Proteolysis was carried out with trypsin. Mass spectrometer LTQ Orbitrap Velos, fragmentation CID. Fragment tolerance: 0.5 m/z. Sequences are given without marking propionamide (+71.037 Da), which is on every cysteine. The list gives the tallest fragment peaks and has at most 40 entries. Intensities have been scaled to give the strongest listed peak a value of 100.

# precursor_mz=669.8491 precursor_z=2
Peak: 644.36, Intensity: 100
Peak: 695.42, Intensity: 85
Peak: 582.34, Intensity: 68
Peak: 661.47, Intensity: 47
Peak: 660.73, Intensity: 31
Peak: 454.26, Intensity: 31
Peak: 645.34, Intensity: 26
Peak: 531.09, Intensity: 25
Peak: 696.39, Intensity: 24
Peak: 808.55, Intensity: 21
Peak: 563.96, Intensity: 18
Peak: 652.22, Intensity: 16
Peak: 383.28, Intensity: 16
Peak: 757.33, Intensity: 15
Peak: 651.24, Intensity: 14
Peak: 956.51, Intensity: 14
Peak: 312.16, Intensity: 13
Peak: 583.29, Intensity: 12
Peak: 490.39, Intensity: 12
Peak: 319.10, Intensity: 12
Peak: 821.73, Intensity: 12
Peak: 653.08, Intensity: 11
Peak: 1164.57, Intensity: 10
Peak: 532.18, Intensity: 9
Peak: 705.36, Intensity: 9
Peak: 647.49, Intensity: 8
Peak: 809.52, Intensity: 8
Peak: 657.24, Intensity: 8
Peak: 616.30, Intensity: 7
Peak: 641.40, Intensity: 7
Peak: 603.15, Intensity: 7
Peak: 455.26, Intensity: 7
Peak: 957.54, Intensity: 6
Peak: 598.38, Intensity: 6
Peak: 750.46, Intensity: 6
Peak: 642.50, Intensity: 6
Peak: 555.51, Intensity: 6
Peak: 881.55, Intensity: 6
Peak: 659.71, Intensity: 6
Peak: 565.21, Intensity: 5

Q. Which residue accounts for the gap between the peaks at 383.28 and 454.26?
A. The interval measures 70.98 and matches alanine (A), residue mass 71.04.

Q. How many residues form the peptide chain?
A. 12 amino acid residues.

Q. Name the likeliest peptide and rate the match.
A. [Gln->pyro-Glu]-QTFGNIIQAAHR [confident, 99%]

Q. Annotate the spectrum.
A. y2 (312.16), y3 (383.28), y4 (454.26), y4+i (455.26), y9^2 (490.39), b5 (531.09), b5+i (532.18), y10^2 (563.96), y5-NH3 (565.21), y5 (582.34), y5+i (583.29), a6 (616.30), b6 (644.36), b6+i (645.34), parent-H2O^2 (660.73), y6 (695.42), y6+i (696.39), b7 (757.33), y7 (808.55), y7+i (809.52), b9 (956.51), b9+i (957.54), b11 (1164.57)

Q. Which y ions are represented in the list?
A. y2, y3, y4, y5, y6, y7, y9 and y10.

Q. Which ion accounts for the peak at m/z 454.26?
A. That's y4 at m/z 454.26, in other words the last 4 residues (AAHR), charge 1+.